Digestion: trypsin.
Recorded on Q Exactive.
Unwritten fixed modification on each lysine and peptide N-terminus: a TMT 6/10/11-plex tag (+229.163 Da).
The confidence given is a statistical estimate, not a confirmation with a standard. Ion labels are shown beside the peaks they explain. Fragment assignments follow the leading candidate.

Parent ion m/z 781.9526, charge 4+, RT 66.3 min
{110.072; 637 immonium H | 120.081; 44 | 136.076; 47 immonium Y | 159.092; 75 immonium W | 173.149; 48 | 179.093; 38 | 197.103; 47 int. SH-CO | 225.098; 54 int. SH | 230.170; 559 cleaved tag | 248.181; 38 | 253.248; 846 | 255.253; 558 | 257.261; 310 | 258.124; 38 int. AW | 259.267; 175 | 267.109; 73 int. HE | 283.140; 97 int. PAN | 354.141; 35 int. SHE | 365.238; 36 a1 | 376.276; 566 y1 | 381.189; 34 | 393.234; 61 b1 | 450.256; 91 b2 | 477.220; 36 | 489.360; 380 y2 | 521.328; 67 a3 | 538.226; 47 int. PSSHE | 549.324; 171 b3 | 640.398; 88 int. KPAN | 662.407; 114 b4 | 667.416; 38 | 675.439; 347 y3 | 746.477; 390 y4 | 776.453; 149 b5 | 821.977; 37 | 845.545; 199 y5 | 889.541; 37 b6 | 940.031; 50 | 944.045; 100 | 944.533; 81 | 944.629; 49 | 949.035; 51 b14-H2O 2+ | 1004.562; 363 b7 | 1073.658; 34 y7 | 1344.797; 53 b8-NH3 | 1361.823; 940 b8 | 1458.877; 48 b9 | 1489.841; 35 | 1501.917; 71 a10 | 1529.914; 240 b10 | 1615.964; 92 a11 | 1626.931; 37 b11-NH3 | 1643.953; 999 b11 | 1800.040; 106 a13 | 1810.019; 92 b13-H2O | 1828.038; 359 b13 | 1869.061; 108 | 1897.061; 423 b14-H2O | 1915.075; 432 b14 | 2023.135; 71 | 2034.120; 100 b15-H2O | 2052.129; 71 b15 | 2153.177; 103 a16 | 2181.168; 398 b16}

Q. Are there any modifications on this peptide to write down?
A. Modifications to report: none.

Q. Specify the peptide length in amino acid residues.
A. 22 residues in total.

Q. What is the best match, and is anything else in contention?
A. YGVLNLDKPANPSSHEVVAWIK
Confidence: 0.99
Lower-ranked matches: none

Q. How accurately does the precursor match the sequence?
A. A theoretical m/z of 781.9495 puts the error at +3.9 ppm.